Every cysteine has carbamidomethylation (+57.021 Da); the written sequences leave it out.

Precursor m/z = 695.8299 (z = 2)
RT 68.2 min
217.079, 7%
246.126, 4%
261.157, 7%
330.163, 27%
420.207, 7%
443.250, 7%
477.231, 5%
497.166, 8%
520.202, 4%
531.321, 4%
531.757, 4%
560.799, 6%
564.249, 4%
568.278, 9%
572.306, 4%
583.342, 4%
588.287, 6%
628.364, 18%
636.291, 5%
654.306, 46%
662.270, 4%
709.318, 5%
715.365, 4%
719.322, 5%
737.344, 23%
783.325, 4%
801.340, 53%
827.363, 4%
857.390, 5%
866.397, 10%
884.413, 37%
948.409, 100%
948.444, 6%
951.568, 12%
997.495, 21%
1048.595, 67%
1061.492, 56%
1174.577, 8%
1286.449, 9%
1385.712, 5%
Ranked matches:
1. TDILFM(+15.99)SFDASK | high
Mods: oxidation on M6; Chemical formula: C62H95N13O21S; Monoisotopic mass: 1389.6486 Da; Precursor mass error: -2.4 ppm; Share of listed intensity explained: 67%; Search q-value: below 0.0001; Protein match: Uncharacterized LOC116054692 (LOC116054692, A0A8C9Y2M6); Residues: 598-609; Precursor neutral mass: 1389.645 Da
Ions assigned:
  420.207 y4
  654.306 y6
  801.340 y7
  948.409 y8
  1061.492 y9
  1174.577 y10
  217.079 b2
  330.163 b3
  443.250 b4
  737.344 b6
  636.291 y6-18
  783.325 y7-18
  884.413 y8-64
  997.495 y9-64
  572.306 b5-18
  261.157 internal-LF
  497.166 internal-M(+15.99)SFD

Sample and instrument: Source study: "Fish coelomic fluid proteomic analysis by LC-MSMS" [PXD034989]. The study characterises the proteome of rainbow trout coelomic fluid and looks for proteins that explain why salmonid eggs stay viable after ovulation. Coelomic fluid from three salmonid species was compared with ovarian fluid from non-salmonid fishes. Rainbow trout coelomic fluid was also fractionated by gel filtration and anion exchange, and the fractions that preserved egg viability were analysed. Digestion was done with trypsin. Measured on timsTOF Pro.